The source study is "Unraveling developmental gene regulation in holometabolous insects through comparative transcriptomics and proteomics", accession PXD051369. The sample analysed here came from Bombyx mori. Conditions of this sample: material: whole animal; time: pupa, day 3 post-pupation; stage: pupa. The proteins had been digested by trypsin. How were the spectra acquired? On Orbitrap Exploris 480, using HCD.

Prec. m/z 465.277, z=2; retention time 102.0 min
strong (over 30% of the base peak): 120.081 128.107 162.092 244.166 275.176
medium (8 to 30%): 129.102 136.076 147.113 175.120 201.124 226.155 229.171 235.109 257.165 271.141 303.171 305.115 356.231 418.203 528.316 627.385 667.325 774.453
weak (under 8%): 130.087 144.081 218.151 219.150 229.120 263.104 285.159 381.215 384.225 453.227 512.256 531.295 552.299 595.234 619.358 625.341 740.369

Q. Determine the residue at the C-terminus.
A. It is lysine (K).

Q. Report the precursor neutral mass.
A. The calculation (m/z − 1.00728) × 2 returns 928.539 Da.

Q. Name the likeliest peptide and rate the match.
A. [+42.0106]-LFVGNIPK
How sure: fairly high
Could also be: none in contention

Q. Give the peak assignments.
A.
| m/z | ion |
|---|---|
| 147.113 | y1 |
| 244.166 | y2 |
| 528.316 | y5 |
| 627.385 | y6 |
| 774.453 | y7 |
| 303.171 | b2 |
| 129.102 | y1-H2O |
| 130.087 | y1-NH3 |
| 226.155 | y2-H2O |
| 285.159 | b2-H2O |
| 384.225 | b3-H2O |
| 128.107 | a1 |
| 275.176 | a2 |
| 271.141 | int. VGN |
| 120.081 | immonium F |

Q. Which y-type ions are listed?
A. y1, y2, y5, y6 and y7.